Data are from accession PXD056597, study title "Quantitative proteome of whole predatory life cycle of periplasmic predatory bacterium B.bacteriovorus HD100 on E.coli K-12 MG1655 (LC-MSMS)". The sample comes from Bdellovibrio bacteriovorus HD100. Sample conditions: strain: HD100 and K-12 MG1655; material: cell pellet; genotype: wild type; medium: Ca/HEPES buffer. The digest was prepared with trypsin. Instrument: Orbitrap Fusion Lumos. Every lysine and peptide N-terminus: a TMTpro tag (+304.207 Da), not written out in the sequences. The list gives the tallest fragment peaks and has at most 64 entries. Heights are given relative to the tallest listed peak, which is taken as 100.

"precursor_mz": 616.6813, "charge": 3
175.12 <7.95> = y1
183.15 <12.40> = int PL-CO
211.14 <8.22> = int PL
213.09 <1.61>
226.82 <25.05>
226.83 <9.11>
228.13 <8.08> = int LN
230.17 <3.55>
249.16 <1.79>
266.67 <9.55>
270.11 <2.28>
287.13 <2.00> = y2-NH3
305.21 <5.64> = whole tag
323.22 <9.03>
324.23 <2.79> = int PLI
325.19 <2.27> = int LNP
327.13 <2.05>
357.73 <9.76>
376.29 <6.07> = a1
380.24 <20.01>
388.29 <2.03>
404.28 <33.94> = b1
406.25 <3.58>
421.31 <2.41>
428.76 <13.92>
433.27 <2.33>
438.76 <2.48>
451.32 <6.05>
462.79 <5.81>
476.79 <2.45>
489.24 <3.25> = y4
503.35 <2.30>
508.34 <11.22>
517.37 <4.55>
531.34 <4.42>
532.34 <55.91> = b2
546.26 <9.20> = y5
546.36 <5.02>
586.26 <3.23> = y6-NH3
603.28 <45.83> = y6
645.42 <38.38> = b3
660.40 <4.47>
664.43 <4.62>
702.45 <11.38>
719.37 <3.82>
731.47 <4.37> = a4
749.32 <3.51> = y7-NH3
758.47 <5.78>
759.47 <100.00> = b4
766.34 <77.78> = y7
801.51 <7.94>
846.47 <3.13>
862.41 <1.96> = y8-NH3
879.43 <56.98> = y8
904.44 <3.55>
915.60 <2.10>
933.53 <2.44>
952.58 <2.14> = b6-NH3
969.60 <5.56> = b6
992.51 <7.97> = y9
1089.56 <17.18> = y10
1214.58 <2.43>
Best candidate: VQLNPLIYGGGQER (firm)
Calculated monoisotopic mass: 1847.0226 Da; Precursor error: -0.3 ppm; Share of listed intensity explained: 71%; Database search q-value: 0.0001; Neutral mass: 1847.022 Da; Stretches of unproven order: G11-E13